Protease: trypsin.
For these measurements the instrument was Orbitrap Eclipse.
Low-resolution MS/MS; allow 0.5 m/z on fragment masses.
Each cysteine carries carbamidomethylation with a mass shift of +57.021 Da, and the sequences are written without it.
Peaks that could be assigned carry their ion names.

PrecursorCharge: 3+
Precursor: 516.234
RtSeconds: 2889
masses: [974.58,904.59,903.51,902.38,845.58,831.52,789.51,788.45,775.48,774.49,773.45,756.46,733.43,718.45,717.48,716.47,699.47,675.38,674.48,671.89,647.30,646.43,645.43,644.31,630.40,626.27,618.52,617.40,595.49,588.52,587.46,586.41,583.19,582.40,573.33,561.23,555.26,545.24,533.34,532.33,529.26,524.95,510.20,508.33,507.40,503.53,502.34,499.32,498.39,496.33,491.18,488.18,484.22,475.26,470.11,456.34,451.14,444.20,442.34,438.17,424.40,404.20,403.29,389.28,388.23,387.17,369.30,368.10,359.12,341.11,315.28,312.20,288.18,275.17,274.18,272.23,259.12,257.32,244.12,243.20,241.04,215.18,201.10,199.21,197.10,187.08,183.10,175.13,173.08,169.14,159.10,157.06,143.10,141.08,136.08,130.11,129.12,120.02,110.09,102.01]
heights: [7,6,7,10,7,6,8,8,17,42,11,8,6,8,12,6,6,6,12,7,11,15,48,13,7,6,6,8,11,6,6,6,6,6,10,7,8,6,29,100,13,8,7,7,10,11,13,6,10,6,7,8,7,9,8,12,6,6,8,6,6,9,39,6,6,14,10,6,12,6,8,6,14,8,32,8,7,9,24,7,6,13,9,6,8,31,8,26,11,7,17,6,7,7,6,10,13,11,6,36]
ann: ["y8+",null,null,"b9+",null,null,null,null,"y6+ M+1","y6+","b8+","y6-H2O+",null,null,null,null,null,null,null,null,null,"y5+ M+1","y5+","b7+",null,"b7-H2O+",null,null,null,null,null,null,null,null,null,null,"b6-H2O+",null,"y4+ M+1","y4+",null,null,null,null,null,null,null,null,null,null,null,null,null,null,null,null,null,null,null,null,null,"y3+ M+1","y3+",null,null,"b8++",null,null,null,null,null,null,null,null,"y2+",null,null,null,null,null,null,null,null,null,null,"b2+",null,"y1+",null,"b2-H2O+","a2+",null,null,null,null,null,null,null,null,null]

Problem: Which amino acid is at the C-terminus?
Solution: R (arginine).

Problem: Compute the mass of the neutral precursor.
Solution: 1545.680 Da; that is (m/z − 1.00728) times 3.

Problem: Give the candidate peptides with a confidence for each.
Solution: ADVDGDAEEIEEVR, 99%

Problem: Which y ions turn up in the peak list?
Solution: y1, y2, y3, y4, y5, y6 and y8.